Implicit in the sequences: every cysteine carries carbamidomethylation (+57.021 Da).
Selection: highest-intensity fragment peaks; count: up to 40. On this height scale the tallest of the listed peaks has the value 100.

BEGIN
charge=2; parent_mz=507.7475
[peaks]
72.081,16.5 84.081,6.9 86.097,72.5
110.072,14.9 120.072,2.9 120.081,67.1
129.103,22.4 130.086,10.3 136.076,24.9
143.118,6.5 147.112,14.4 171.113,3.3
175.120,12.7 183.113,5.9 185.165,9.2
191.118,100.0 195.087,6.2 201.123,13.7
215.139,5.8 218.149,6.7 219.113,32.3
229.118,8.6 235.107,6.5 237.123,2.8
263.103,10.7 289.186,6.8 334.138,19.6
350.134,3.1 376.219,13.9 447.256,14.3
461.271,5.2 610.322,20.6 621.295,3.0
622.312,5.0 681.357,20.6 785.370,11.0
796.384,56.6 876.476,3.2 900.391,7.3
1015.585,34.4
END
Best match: AFDAYASAAK
Conf.: very strong
Chemical formula: C46H67N11O15; Error: -1.3 ppm; Matched intensity: 67%
Peak labels:
mz,ion
147.112,y1
218.149,y2
289.186,y3
376.219,y4
447.256,y5
610.322,y6
681.357,y7
796.384,y8
219.113,b2
334.138,b3
129.103,y1-H2O
130.086,y1-NH3
201.123,y2-NH3
191.118,a2
235.107,internal-AY
263.103,internal-FD
350.134,internal-DAY
84.081,Imm-K-NH3
120.081,Imm-F
136.076,Imm-Y

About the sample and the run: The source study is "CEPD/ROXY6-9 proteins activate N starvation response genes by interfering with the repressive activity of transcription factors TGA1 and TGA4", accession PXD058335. The origin of the sample is Arabidopsis thaliana. Conditions of this sample: strain: Col-0; material: root; treatment: biotin 150 µM, 1 h; extract: streptavidin pull-down of biotinylated proteins. The sample was digested using trypsin. The peptides were measured on Q Exactive HF. Where isotope peaks gave a fragment's charge, it was converted to its singly charged m/z.